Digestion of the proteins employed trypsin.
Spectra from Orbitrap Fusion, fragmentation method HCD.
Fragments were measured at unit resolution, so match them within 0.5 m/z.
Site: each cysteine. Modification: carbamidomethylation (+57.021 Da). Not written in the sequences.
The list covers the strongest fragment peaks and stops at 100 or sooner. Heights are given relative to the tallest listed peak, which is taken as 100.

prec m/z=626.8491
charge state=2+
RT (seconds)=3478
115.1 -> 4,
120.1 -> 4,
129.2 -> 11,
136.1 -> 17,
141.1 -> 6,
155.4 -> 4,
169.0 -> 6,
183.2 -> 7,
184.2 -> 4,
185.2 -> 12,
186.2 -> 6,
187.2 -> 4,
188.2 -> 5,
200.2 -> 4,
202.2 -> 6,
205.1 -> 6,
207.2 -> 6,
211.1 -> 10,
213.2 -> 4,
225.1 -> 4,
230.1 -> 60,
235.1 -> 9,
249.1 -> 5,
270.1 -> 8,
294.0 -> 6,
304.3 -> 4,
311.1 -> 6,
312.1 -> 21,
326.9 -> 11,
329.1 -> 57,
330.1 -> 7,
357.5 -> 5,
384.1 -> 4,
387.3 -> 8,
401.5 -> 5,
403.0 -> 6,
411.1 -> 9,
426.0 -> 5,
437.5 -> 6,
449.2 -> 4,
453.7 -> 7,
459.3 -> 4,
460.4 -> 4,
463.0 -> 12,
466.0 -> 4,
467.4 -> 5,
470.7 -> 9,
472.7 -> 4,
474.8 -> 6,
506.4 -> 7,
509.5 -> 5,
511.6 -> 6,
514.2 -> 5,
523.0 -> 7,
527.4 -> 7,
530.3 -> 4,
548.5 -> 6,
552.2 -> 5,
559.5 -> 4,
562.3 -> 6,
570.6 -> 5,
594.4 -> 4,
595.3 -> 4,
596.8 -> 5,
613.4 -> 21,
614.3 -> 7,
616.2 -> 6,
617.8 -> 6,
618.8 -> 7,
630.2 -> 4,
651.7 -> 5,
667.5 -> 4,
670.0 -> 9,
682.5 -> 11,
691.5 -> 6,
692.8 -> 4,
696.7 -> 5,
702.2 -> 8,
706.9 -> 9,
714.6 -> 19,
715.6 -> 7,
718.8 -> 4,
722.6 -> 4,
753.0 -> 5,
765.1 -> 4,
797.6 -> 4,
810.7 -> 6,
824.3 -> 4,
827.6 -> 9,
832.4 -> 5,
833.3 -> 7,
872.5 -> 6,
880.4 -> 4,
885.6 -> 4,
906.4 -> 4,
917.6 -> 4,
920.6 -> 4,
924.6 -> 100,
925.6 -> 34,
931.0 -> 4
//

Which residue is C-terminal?
R = arginine.

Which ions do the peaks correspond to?
- y3, 387.3
- y5, 613.4
- y6, 714.6
- y7, 827.6
- y8, 924.6
- y8++, 463.0
- b2, 230.1
- b3, 329.1
- b3-H2O, 311.1
- b3-NH3, 312.1
- a2, 202.2
- y5 13C, 614.3
- y6 13C, 715.6
- y8 13C, 925.6

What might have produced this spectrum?
#1 NDVPITPELVR: very high, 99%

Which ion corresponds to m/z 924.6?
At m/z 924.6 the ion is y8, which denotes the last 8 residues (PITPELVR), charge 1+.